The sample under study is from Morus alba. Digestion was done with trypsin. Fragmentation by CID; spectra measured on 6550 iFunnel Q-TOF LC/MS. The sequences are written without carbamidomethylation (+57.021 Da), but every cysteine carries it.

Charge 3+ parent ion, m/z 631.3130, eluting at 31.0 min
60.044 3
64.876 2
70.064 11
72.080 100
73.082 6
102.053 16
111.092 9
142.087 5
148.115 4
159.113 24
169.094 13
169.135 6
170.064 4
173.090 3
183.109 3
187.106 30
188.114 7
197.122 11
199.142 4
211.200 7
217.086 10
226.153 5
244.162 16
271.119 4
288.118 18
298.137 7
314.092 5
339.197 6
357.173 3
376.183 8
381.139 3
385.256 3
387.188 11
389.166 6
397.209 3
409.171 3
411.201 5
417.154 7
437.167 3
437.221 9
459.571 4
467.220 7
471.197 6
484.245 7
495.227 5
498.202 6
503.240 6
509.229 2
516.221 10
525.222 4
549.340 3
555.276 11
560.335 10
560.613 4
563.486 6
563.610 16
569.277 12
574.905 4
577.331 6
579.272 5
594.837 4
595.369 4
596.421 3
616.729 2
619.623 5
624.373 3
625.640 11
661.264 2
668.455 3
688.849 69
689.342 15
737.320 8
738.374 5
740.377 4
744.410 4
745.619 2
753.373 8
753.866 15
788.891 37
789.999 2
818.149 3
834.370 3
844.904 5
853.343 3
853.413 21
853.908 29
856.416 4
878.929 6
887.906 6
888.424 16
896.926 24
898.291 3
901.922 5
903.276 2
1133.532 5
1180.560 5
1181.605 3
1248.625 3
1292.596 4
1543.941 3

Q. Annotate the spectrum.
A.
- 244.16: y2
- 738.37: y6
- 555.28: y9++
- 1180.56: y10
- 688.85: y12++
- 753.37: y13++
- 788.89: y14++
- 853.41: y15++
- 569.28: y15+++
- 896.93: y16++
- 187.11: b2
- 387.19: b4
- 516.22: b5
- 226.15: y2-H2O
- 484.25: y4-H2O
- 844.90: y15-NH3++
- 887.91: y16-H2O++
- 888.42: y16-NH3++
- 298.14: b3-H2O
- 159.11: a2
- 625.64: precursor-NH3+++
- 288.12: internal SEA
- 397.21: internal AQ(+0.98)PV
- 60.04: immonium S
- 70.06: immonium P
- 72.08: immonium V
- 102.05: immonium E
- 853.91: y15++ M+1

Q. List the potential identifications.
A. VSEAQ(+0.98)PVAAYHHVEEPK
Reliability: 0.99
Lower-ranked matches: nothing close